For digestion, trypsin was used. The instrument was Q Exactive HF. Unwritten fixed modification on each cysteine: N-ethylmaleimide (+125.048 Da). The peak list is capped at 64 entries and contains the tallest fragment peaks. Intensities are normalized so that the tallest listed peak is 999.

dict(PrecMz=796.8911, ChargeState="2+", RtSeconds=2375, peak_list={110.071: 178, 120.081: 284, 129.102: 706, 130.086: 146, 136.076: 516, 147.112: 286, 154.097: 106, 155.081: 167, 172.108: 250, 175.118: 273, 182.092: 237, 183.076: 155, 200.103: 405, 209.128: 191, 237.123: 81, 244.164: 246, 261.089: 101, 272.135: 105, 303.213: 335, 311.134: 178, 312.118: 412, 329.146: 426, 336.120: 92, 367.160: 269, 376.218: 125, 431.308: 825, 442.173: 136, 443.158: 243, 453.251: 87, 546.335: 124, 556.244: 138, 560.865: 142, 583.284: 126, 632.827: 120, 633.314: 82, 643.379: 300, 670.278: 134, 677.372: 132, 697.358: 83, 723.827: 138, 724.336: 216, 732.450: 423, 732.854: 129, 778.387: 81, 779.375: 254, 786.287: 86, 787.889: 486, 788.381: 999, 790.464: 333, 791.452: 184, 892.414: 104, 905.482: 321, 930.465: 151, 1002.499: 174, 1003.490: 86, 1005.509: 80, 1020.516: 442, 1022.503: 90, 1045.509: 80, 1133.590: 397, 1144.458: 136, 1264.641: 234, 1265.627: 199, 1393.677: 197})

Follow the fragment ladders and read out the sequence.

Precursor neutral mass is 1591.768 Da (m/z 796.8911, charge state 2+).

y series, C-terminal end first, starting from the mass of water plus a proton (19.018):
y1 147.112: +128.094 = K
y2 303.213: +156.101 = R
y3 431.308: +128.095 = K
y4 546.335: +115.027 = D
y5 677.372: +131.037 = M
y6 790.464: +113.092 = L/I
y7 905.482: +115.018 = D
y8 1020.516: +115.034 = D
y9 1133.590: +113.074 = L/I
y10 1264.641: +131.051 = M
y11 1393.677: +129.036 = E
Gap between the last y ion and the whole peptide (MH+): 199.10 = tentatively A + Q, order unknown

With a proton (1.007) as the starting point, the b ladder from the N-terminus reads:
b2 200.103: +199.096 = tentatively A + Q, order unknown
b3 329.146: +129.043 = E

What the steps support is [gap 199.096]EMLDDLMDKRK; they leave the rest open. L = Leu or Ile.

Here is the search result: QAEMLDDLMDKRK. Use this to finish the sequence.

199.096: QA, 199.096 by calculation
Calculated mass 1591.770 Da; observed 1591.768 Da.

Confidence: 99%
Fragment ions: 129.102 -> y1-H2O | 130.086 -> y1-NH3 | 147.112 -> y1 | 172.108 -> a2 | 182.092 -> b2-H2O | 183.076 -> b2-NH3 | 200.103 -> b2 | 261.089 -> internal EM | 303.213 -> y2 | 311.134 -> b3-H2O | 312.118 -> b3-NH3 | 329.146 -> b3 | 431.308 -> y3 | 442.173 -> b4-H2O | 443.158 -> b4-NH3 | 453.251 -> y7(2+) | 546.335 -> y4 | 556.244 -> b5-NH3 | 632.827 -> y10(2+) | 670.278 -> b6-H2O | 677.372 -> y5 | 697.358 -> y11(2+) | 723.827 -> b12(2+) | 724.336 -> y12-NH3(2+) | 732.854 -> y12(2+) | 786.287 -> b7-NH3 | 787.889 -> precursor-H2O(2+) | 788.381 -> precursor-NH3(2+) | 790.464 -> y6 | 905.482 -> y7 | 1002.499 -> y8-H2O | 1003.490 -> y8-NH3 | 1020.516 -> y8 | 1133.590 -> y9 | 1144.458 -> b10-H2O | 1264.641 -> y10 | 1393.677 -> y11